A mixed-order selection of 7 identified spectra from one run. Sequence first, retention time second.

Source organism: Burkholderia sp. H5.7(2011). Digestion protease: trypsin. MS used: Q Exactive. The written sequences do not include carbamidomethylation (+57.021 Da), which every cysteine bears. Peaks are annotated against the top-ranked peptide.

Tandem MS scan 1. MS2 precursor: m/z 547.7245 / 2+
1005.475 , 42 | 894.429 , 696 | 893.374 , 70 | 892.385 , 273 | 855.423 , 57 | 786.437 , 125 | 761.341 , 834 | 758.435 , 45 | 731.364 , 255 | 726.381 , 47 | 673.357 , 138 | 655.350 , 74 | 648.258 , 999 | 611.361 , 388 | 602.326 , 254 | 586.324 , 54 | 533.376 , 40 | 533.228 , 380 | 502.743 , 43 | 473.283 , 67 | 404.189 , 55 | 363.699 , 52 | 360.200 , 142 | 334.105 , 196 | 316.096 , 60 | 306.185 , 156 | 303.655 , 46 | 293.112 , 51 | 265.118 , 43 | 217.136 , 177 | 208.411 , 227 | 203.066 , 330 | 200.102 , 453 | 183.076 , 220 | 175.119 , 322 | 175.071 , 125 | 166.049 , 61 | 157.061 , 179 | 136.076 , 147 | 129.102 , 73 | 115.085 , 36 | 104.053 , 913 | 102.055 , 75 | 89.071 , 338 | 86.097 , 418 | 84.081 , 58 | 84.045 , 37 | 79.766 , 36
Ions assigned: 175.12 is y1 | 404.19 is y3 | 533.23 is y4 | 648.26 is y5 | 761.34 is y6 | 892.39 is y7 | 203.07 is b2 | 334.11 is b3 | 316.10 is b3-H2O | 175.07 is a2 | 84.05 is imm. E-H2O | 86.10 is imm. L/I | 102.06 is imm. E | 104.05 is imm. M
Interpretation: SDMLDENDR
Match confidence: near certain
Probably mixed in: AQYEEIANR [z=2] - 200.10 is b2 | 360.20 is y3 | 473.28 is y4 | 602.33 is y5 | 731.36 is y6 | 894.43 is y7
RT (min): 25.7

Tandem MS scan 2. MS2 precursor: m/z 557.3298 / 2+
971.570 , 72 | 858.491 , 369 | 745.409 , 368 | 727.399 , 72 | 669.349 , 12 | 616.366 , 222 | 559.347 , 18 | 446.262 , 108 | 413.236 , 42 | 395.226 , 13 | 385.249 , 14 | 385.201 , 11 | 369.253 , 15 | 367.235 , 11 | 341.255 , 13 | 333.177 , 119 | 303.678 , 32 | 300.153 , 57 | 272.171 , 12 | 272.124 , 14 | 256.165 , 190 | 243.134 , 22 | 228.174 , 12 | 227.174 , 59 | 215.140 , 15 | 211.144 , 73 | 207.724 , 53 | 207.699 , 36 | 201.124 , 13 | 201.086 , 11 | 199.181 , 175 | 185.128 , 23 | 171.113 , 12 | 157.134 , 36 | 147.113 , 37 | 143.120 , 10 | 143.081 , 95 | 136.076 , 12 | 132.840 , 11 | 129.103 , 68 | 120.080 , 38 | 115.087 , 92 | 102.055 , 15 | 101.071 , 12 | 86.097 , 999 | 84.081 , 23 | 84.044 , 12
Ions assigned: 147.11 is y1 | 333.18 is y3 | 446.26 is y4 | 559.35 is y5 | 616.37 is y6 | 745.41 is y7 | 858.49 is y8 | 971.57 is y9 | 143.08 is b2 | 256.17 is b3 | 369.25 is b4 | 129.10 is y1-H2O | 727.40 is y7-H2O | 115.09 is a2 | 228.17 is a3 | 341.26 is a4 | 143.12 is int(GL-CO) | 157.13 is int(AI-CO) | 171.11 is int(GL) | 185.13 is int(AI) | 199.18 is int(II-CO) | 215.14 is int(IE-CO) | 227.17 is int(II) | 243.13 is int(IE) | 300.15 is int(IEG) | 413.24 is int(IIEG) | 84.04 is imm. E-H2O | 84.08 is imm. K-NH3 | 86.10 is imm. L/I | 102.06 is imm. E
Interpretation: AAIIEGLLGEK
Match confidence: near certain
RT (min): 44.2

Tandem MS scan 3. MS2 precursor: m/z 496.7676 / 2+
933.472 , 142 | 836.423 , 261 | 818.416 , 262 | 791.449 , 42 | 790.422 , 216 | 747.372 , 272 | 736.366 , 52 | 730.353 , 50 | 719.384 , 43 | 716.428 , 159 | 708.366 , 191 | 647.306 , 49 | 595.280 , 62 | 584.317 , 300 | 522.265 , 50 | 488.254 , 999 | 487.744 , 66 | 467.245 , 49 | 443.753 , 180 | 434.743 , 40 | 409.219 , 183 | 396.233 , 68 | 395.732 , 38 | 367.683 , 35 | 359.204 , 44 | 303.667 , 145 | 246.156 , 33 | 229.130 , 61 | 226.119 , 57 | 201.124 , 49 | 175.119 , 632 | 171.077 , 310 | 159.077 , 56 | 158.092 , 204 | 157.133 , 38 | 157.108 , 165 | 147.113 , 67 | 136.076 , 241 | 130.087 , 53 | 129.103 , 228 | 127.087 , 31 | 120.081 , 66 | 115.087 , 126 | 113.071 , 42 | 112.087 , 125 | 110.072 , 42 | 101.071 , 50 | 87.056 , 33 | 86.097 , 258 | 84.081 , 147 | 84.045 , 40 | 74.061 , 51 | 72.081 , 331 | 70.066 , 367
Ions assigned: 175.12 is y1 | 246.16 is y2 | 409.22 is y3 | 595.28 is y5 | 708.37 is y6 | 836.42 is y7 | 584.32 is b5 | 747.37 is b6 | 818.42 is b7 | 157.11 is y1-H2O | 158.09 is y1-NH3 | 229.13 is y2-NH3 | 730.35 is b6-NH3 | 719.38 is a6 | 790.42 is a7 | 488.25 is precursor-NH3 2+ | 84.05 is imm. E-H2O | 86.10 is imm. L/I | 101.07 is imm. Q | 112.09 is imm. R-NH3 | 136.08 is imm. Y
Interpretation: RQLGEYAR
Match confidence: near certain
RT (min): 21.9

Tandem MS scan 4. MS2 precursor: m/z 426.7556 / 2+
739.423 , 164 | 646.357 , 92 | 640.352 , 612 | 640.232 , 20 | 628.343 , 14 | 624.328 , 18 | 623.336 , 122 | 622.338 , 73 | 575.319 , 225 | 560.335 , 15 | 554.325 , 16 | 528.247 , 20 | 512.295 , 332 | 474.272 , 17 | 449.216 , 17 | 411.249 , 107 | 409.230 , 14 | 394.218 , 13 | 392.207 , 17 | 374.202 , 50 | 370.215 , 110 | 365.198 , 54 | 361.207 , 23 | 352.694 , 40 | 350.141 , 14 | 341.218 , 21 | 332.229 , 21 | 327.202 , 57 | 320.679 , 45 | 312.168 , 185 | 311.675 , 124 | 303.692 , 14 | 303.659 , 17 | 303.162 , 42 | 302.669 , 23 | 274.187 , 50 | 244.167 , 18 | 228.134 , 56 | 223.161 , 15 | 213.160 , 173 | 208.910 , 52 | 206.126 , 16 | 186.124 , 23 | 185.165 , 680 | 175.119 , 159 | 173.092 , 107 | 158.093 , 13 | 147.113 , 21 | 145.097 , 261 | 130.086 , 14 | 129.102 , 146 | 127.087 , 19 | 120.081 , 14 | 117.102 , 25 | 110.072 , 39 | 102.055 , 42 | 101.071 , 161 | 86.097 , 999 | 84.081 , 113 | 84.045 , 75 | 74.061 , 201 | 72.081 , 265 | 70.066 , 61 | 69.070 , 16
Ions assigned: 175.12 is y1 | 274.19 is y2 | 411.25 is y3 | 512.30 is y4 | 640.35 is y5 | 320.68 is y5 2+ | 739.42 is y6 | 370.22 is y6 2+ | 213.16 is b2 | 341.22 is b3 | 158.09 is y1-NH3 | 394.22 is y3-NH3 | 622.34 is y5-H2O | 311.68 is y5-H2O 2+ | 312.17 is y5-NH3 2+ | 361.21 is y6-H2O 2+ | 185.17 is a2 | 228.13 is int(VQ) | 72.08 is imm. V | 74.06 is imm. T | 84.05 is imm. Q-NH3 | 86.10 is imm. L/I | 101.07 is imm. Q | 110.07 is imm. H
Interpretation: IVQTHVR
Match confidence: near certain
RT (min): 18.6

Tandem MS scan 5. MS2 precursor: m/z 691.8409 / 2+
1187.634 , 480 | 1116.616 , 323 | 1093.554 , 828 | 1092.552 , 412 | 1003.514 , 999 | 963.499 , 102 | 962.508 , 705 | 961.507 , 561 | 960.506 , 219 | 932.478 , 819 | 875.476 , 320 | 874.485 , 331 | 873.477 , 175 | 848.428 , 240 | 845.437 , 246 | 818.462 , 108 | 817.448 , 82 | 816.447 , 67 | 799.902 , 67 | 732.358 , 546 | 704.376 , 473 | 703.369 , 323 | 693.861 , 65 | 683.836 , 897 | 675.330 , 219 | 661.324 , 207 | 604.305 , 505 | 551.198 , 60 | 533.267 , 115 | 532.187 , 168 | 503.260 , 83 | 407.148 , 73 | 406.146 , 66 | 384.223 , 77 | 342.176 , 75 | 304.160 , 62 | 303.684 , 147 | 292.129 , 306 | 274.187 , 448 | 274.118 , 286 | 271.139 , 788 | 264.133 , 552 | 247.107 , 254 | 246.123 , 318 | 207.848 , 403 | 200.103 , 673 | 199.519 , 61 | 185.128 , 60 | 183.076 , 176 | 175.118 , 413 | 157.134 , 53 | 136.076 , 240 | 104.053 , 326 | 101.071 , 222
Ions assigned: 175.12 is y1 | 304.16 is y2 | 503.26 is y4 | 604.31 is y5 | 703.37 is y6 | 816.45 is y7 | 873.48 is y8 | 960.51 is y9 | 292.13 is b2 | 274.12 is b2-H2O | 406.15 is b3-NH3 | 101.07 is a1 | 264.13 is a2 | 104.05 is imm. M | 136.08 is imm. Y
Interpretation: QYMSGLVTAQER
Match confidence: near certain
RT (min): 34.0

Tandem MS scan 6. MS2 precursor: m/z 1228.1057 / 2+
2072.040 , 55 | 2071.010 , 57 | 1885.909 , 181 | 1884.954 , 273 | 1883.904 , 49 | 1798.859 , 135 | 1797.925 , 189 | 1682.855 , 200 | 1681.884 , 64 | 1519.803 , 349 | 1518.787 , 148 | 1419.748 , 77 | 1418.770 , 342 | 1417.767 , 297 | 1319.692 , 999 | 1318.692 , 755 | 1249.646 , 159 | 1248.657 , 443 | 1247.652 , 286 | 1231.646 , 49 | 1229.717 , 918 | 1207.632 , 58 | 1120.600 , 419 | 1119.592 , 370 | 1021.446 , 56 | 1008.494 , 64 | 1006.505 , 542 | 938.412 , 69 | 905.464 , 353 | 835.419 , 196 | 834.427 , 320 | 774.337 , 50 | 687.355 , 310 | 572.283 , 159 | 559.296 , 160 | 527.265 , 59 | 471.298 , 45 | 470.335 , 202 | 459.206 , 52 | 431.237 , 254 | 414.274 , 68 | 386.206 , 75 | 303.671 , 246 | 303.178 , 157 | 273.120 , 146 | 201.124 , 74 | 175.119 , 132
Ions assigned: 175.12 is y1 | 303.18 is y3 | 431.24 is y5 | 559.30 is y6 | 687.36 is y7 | 834.43 is y8 | 905.46 is y9 | 1006.51 is y10 | 1119.59 is y11 | 1247.65 is y12 | 1318.69 is y13 | 1417.77 is y14 | 1681.88 is y16 | 201.12 is b2 | 386.21 is b4 | 572.28 is b5 | 774.34 is b7 | 273.12 is int(SGQ) | 1120.60 is y11 iso1 | 1319.69 is y13 iso1 | 1418.77 is y14 iso1
Interpretation: LSGQWSDYTVAQLTAFQQGAGAR
Match confidence: near certain
RT (min): 50.0

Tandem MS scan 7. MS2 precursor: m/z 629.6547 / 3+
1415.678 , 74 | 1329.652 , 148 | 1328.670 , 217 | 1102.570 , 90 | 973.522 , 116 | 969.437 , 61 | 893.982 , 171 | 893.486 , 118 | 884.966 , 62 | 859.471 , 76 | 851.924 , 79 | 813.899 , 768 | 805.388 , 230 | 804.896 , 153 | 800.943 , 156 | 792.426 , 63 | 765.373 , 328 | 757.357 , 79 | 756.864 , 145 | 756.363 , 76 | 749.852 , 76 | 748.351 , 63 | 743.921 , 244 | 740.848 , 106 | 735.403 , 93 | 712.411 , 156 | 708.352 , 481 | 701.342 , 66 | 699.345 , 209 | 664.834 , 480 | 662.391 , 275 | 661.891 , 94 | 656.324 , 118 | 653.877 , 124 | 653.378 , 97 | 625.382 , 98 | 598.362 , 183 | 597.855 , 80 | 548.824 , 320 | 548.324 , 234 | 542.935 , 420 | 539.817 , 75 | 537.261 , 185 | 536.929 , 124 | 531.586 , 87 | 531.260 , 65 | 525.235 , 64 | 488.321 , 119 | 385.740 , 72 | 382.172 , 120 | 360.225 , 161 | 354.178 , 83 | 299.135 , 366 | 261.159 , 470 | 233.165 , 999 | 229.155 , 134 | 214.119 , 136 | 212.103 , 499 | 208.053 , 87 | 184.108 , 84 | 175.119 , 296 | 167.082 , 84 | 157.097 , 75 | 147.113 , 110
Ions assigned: 147.11 is y1 | 360.23 is y3 | 488.32 is y4 | 625.38 is y5 | 712.41 is y6 | 859.47 is y7 | 973.52 is y8 | 1102.57 is y9 | 1328.67 is y11 | 664.83 is y11 2+ | 1415.68 is y12 | 708.35 is y12 2+ | 765.37 is y13 2+ | 542.94 is y14 3+ | 261.16 is b2 | 813.90 is b14 2+ | 656.32 is y11-NH3 2+ | 699.35 is y12-H2O 2+ | 756.36 is y13-H2O 2+ | 756.86 is y13-NH3 2+ | 804.90 is b14-H2O 2+ | 805.39 is b14-NH3 2+ | 233.17 is a2 | 184.11 is int(PN-CO) | 212.10 is int(PN) | 214.12 is int(VN) | 299.14 is int(PNS) | 525.24 is int(PNSPE)
Interpretation: IFPNSPEENFSHKVNK
Match confidence: near certain
RT (min): 29.7